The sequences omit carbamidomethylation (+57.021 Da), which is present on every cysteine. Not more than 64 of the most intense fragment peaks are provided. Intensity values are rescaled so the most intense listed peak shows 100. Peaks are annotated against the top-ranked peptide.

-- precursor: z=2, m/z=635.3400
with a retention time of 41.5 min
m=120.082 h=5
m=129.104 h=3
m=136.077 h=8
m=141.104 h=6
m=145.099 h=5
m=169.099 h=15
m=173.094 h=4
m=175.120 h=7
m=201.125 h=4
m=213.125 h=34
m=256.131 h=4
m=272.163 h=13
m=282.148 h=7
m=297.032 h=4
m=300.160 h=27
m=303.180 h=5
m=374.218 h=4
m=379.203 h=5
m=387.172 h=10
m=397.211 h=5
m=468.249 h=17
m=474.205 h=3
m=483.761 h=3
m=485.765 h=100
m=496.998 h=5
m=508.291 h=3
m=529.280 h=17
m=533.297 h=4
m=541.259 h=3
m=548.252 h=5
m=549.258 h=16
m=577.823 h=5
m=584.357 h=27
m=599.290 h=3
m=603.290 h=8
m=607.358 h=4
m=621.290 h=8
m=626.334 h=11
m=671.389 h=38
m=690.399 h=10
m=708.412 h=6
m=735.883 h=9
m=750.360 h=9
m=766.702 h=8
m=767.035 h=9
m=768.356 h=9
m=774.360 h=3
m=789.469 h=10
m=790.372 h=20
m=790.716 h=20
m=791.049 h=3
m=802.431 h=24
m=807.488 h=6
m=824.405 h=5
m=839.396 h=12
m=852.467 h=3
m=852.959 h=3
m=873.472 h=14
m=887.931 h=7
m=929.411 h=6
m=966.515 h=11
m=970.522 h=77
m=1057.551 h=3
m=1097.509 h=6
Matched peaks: 175.120 (y1+) | 303.180 (y2+) | 584.357 (y5+) | 671.389 (y6+) | 802.431 (y7+) | 873.472 (y8+) | 970.522 (y9+) | 485.765 (y9++) | 1057.551 (y10+) | 529.280 (y10++) | 213.125 (b2+) | 300.160 (b3+) | 397.211 (b4+) | 468.249 (b5+) | 599.290 (b6+) | 282.148 (b3-H2O+) | 379.203 (b4-H2O+) | 272.163 (a3+) | 626.334 (precursor-H2O++) | 141.104 (internal PA-CO) | 169.099 (internal PA) | 201.125 (internal LS) | 256.131 (internal SPA) | 387.172 (internal SPAM)
ID: (ac)-GLSPAMSPALQR (confidence 99%)
Mods: acetylation on the N-terminus
Elemental formula: C54H92N16O17S
Monoisotopic mass: 1268.6547 Da
Precursor error: +8.5 ppm
Taxon: Homo sapiens
Precursor neutral mass: 1268.665 Da
Order not fixed by the main ion series: G1-L2, P8-L10

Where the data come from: The biological material was derived from Homo sapiens. Enzymatic digestion was performed using trypsin. Fragmentation | HCD.